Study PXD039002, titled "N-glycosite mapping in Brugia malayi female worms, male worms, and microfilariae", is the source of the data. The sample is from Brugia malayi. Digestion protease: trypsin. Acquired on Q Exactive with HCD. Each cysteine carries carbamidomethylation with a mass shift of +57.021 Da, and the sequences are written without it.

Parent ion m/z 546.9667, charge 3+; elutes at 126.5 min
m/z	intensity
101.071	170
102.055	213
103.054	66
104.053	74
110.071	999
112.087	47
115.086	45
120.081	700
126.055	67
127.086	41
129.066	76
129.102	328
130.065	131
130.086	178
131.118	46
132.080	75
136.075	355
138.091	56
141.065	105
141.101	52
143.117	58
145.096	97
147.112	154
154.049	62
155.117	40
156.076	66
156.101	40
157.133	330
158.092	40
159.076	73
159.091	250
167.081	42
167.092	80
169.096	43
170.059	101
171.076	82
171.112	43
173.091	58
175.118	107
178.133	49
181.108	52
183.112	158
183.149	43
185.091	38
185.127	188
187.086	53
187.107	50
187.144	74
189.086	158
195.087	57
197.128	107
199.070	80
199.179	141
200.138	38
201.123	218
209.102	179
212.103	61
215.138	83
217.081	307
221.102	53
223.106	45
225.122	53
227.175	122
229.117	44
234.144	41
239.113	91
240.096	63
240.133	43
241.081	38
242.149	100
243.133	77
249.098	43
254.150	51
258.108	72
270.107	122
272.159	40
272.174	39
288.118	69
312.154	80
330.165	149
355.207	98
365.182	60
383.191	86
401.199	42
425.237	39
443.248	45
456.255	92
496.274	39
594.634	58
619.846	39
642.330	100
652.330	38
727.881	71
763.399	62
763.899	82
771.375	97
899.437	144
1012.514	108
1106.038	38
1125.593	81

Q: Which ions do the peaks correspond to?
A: 101.07 immonium Q, 102.06 immonium E, 110.07 immonium H, 129.10 y1-H2O, 130.09 y1-NH3, 147.11 y1, 157.13 a2, 159.09 immonium W, 185.13 b2, 200.14 y2-H2O, 201.12 y2-NH3, 254.15 b3-H2O, 270.11 int ASE-H2O, 272.16 b3, 288.12 int ASE, 312.15 int SEI-H2O, 330.17 int SEI, 355.21 y3, 383.19 b4-H2O, 401.20 b4, 443.25 int SEIL, 456.26 y4, 496.27 b5-H2O, 619.85 y10 2+, 642.33 y5, 727.88 y12 2+, 763.40 y13 2+, 763.90 y13 2+ 13C, 771.38 y6, 899.44 y7, 1012.51 y8, 1125.59 y9

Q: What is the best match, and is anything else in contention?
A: LASEILLQEWTHAK
Reliability: 0.99

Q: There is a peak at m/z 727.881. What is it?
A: The peak at m/z 727.881 belongs to y12 2+, i.e. the last 12 residues (SEILLQEWTHAK), charge 2+.

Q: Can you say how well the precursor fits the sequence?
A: The error is +0.3 ppm relative to the theoretical m/z of 546.9665.

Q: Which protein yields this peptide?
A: Eukaryotic translation initiation factor 3 subunit E (Bm1_11985, A8NY27), residues 171 to 184; the same sequence is also encoded elsewhere (other genes: 1).